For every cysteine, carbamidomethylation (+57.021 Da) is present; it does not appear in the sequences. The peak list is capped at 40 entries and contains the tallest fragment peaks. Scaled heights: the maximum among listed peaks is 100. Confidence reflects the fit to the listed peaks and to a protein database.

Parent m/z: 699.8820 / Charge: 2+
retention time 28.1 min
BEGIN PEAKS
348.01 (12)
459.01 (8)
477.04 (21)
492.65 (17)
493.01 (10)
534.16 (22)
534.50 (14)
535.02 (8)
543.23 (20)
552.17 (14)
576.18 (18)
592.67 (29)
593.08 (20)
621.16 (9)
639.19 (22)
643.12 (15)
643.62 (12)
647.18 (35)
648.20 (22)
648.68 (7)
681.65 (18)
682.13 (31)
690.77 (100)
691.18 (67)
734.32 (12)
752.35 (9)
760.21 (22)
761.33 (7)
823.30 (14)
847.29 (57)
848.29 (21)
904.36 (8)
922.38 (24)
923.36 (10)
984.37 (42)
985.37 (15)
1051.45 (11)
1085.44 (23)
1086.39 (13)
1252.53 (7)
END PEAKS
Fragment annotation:
| m/z | ion |
|---|---|
| 348.01 | y3+ |
| 459.01 | y4-H2O+ |
| 477.04 | y4+ |
| 492.65 | y9++ |
| 534.16 | b5-H2O+ |
| 543.23 | y10++ |
| 552.17 | b5+ |
| 576.18 | y5+ |
| 592.67 | y11++ |
| 621.16 | b6-H2O+ |
| 639.19 | b6+ |
| 643.12 | y12++ |
| 647.18 | y6+ |
| 690.77 | p-H2O++ |
| 734.32 | b7-H2O+ |
| 752.35 | b7+ |
| 760.21 | y7+ |
| 761.33 | y7+ M+1 |
| 823.30 | b8+ |
| 847.29 | y8+ |
| 848.29 | y8+ M+1 |
| 904.36 | b9-H2O+ |
| 922.38 | b9+ |
| 923.36 | b9+ M+1 |
| 984.37 | y9+ |
| 985.37 | y9+ M+1 |
| 1051.45 | b10+ |
| 1085.44 | y10+ |
| 1086.39 | y10+ M+1 |
| 1252.53 | b12+ |
Assignment: LTVTHSIAVENSK (99%)
Modified residues: none
Calculated mass: 1397.7514 Da
Mass error: -1.4 ppm
Cleavages seen: 11 of 12
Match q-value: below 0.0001
Neutral mass: 1397.749 Da
Residues whose order the peaks leave open: N11-S12

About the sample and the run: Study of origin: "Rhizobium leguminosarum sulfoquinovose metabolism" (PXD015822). The analysed material came from Rhizobium cf. leguminosarum. The sample: material: whole cell lysate; treatment: sulfoquinovose. Peptides were generated by digestion with trypsin. MS/MS on LTQ Orbitrap Elite, fragmentation by CID. Fragment tolerance: 0.5 m/z.